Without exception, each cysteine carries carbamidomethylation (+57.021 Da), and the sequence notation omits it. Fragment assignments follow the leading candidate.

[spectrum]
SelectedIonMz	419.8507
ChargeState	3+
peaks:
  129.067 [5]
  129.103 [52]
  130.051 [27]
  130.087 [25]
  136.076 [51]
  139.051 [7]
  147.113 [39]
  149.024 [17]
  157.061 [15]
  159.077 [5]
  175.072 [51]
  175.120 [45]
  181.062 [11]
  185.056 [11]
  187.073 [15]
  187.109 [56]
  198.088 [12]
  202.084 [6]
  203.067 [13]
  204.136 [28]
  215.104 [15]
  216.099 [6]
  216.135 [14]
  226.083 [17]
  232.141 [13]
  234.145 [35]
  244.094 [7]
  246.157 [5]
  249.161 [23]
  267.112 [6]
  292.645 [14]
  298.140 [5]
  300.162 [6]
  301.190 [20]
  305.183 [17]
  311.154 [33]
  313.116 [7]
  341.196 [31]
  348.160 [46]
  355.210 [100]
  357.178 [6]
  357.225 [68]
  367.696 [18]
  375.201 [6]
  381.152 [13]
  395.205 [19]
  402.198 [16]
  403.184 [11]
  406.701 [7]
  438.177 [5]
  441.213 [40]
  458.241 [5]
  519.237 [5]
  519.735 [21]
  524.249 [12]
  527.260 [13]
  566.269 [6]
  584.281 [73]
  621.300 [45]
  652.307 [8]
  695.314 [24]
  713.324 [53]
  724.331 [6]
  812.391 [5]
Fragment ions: y1 +K = 147.11, y2 +G = 204.14, y3 +H = 341.20, y5 +GE = 527.26, y6 +G = 584.28, y6++ = 292.65, y7 +E = 713.32, y8 +V = 812.39, y8++ = 406.70, b2 +DS = 203.07, y1-H2O = 129.10, y1-NH3 = 130.09, y2-NH3 = 187.11, y6-H2O = 566.27, y7-H2O = 695.31, y7-H2O++ = 348.16, y10-H2O++ = 519.24, y10-NH3++ = 519.74, b2-H2O = 185.06, b3-H2O = 313.12, a2 = 175.07, int(EGG-H2O) = 226.08, int(EGG) = 244.09, int(GGEH) = 381.15
Candidates, best first: {"DSQDVEGGEHGK": "confident"}
Elemental formula: C49H76N16O23

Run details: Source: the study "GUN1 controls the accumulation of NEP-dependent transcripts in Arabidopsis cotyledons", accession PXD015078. This one is from Arabidopsis thaliana. Experimental condition: strain: Col-0; genotype: wild type; material: seedlings (cotyledons); treatment: none (no lincomycin); time: 6 days after sowing; extract: soluble protein fraction. The protease here was trypsin. Data were collected on Q Exactive.